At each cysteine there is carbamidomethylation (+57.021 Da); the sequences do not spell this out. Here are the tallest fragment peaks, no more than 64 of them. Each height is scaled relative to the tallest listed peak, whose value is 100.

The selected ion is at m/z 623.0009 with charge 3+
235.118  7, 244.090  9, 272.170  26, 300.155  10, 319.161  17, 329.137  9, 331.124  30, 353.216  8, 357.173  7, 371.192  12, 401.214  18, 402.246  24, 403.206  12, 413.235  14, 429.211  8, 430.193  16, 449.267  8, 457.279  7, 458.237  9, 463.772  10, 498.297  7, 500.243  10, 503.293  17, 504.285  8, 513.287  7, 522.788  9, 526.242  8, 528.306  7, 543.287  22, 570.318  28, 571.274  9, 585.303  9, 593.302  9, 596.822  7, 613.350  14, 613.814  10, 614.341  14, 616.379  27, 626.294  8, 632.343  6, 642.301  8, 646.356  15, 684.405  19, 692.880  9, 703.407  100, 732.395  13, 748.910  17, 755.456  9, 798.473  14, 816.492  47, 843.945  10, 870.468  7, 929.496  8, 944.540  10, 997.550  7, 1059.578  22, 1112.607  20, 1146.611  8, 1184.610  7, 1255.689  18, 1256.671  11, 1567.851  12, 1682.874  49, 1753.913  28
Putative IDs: {"LADALEAAGKGDALAVEPR": 0.99}
Mods: none
Chemical formula: C80H135N23O28
Mass error: -2.0 ppm
Backbone bonds with an ion: 10 of 18
Taxon: Caulobacter vibrioides
Precursor neutral mass: 1865.981 Da
Peak assignments: 272.17 is y2, 300.16 is b3, 371.19 is b4, 401.21 is y3, 528.31 is y10++, 684.41 is y6, 748.91 is y15++, 870.47 is y8, 997.55 is b11, 1112.61 is y11, 1567.85 is y16, 1682.87 is y17, 1753.91 is y18
Probably mixed in: VSDQLSLTGGLR, charge 2, m/z 623.34; its peaks: 402.25 is y4, 430.19 is b4, 503.29 is y5, 616.38 is y6, 703.41 is y7, 816.49 is y8, 1059.58 is y10, 1146.61 is y11

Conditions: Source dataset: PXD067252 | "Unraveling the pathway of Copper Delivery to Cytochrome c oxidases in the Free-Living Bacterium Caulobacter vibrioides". Organism: Caulobacter vibrioides NA1000. Recorded for this sample: strain: NA1000; material: whole cells. Peptides were produced with trypsin as the protease. The data come from timsTOF Pro.